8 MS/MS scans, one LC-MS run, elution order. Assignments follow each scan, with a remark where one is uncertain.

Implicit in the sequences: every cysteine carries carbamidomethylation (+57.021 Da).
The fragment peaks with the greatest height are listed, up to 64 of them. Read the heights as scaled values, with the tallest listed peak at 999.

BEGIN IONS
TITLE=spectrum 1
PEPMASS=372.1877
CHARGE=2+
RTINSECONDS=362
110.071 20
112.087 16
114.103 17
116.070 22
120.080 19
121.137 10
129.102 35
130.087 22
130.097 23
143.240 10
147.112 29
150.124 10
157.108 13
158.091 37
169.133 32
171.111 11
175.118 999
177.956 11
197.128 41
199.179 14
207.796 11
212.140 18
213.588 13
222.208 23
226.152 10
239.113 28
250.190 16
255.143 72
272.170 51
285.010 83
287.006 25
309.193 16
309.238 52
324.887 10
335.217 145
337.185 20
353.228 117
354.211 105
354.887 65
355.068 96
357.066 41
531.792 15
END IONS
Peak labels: nothing assigned
Potential peptides: none found
Observed mass: 742.361 Da

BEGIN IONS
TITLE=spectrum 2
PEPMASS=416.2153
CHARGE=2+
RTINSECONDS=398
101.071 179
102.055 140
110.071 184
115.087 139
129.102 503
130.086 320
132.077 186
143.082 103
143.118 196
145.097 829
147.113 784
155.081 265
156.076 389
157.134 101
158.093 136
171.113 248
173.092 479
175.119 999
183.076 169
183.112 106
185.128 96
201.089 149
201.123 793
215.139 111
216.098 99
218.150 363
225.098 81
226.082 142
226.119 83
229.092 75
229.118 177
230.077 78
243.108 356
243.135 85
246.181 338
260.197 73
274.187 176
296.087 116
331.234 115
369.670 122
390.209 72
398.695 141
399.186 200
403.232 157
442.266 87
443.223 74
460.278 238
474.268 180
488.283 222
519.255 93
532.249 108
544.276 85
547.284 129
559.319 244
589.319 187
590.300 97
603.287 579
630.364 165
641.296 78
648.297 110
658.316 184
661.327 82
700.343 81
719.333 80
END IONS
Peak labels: 147.113 -> y1, 218.150 -> y2, 331.234 -> y3, 460.278 -> y4, 589.319 -> y5, 243.108 -> b2, 129.102 -> y1-H2O, 130.086 -> y1-NH3, 201.123 -> y2-NH3, 442.266 -> y4-H2O, 225.098 -> b2-H2O, 226.082 -> b2-NH3, 101.071 -> imm Q, 102.055 -> imm E
Potential peptides:
1) NQEEIAK	90%
Mass error: +3.2 ppm
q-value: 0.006
Observed mass: 830.416 Da

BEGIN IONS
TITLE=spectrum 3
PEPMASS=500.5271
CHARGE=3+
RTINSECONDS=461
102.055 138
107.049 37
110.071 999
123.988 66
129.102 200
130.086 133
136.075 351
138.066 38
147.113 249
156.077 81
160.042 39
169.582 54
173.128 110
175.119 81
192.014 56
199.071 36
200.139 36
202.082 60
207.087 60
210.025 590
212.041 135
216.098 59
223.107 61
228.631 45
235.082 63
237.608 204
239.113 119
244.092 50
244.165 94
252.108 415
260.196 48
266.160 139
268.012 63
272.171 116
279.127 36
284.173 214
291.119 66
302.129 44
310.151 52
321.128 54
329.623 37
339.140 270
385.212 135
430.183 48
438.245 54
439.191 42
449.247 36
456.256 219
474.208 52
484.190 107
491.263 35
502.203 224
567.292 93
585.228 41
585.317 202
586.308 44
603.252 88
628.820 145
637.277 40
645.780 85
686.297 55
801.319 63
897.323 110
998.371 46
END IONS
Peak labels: nothing assigned
Potential peptides: no confident match
Observed mass: 1498.559 Da

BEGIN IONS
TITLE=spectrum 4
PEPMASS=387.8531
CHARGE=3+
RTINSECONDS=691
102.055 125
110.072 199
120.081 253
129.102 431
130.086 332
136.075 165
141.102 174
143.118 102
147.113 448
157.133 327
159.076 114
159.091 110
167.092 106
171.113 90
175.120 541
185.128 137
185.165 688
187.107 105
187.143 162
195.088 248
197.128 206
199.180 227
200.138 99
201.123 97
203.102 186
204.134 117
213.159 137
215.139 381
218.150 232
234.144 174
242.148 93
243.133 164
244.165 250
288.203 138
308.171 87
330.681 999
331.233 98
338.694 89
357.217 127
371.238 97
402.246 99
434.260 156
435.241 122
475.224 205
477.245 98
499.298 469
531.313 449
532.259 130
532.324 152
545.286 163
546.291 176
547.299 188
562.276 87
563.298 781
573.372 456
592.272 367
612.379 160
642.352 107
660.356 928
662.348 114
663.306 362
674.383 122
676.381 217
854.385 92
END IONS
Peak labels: 175.120 -> y1, 288.203 -> y2, 402.246 -> y3, 562.276 -> y4, 854.385 -> y6, 171.113 -> b2, 308.171 -> b3, 143.118 -> a2, 102.055 -> imm E, 110.072 -> imm H, 136.075 -> imm Y
Potential peptides:
1) IGHEYCNLR	90%
Mass error: -1.9 ppm
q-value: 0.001
Observed mass: 1160.537 Da

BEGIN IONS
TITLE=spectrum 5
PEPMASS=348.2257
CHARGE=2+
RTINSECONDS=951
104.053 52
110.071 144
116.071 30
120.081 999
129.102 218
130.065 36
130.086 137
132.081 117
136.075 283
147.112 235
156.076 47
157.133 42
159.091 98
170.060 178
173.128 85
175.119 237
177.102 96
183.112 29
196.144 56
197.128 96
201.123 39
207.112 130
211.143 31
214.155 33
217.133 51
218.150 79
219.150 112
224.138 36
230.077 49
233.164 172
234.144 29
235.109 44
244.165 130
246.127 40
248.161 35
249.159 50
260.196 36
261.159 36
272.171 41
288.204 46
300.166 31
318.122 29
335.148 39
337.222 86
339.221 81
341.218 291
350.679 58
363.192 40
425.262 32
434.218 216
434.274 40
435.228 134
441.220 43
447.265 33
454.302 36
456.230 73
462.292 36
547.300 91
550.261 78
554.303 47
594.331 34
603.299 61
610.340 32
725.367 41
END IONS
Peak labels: nothing assigned
Potential peptides: unknown
Observed mass: 694.437 Da

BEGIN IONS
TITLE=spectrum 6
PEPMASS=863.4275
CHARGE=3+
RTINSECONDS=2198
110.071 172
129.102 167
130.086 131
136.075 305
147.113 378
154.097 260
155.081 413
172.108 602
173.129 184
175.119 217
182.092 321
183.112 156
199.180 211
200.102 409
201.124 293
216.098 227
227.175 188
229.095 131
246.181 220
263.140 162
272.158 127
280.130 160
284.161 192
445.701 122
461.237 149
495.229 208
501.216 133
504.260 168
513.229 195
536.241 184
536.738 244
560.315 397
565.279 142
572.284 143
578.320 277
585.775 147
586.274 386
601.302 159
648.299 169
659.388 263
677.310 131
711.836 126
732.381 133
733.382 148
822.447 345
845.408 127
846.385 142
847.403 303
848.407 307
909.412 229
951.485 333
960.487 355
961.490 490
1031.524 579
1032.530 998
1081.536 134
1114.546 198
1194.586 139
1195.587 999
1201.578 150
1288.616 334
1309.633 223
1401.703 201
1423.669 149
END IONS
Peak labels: nothing assigned
Potential peptides: no peptide assigned
Observed mass: 2587.261 Da

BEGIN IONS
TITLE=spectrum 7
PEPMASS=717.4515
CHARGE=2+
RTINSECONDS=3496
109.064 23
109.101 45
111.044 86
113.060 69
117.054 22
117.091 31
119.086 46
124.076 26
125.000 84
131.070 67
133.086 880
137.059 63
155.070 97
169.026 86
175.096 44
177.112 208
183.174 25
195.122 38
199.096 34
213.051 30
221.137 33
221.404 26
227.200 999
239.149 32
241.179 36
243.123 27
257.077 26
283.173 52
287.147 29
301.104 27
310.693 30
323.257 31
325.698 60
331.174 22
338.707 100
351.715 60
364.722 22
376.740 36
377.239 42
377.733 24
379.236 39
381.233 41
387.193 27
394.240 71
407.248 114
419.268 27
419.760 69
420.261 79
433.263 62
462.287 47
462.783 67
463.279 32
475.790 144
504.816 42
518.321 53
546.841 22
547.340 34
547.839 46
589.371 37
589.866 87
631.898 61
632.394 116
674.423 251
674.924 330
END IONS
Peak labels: nothing assigned
Potential peptides: no confident match
Observed mass: 1432.888 Da

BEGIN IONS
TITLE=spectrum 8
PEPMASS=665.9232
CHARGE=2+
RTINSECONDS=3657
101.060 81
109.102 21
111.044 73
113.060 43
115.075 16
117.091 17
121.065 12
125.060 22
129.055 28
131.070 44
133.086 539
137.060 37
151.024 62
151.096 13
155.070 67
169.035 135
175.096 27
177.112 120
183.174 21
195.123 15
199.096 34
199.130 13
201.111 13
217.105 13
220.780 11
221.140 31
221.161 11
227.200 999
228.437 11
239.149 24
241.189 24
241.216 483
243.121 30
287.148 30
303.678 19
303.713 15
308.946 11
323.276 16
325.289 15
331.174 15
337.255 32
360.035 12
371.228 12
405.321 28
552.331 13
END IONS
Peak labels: nothing assigned
Potential peptides: unassigned
Observed mass: 1329.832 Da

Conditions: Organism(s): Arabidopsis thaliana. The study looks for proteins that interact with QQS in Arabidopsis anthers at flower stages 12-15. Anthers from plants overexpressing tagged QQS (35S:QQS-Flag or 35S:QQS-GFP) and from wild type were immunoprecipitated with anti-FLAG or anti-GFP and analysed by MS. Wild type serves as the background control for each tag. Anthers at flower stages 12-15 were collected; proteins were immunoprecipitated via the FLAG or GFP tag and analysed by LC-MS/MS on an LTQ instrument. Digested with trypsin. Precursors were fragmented using HCD; instrument: LTQ.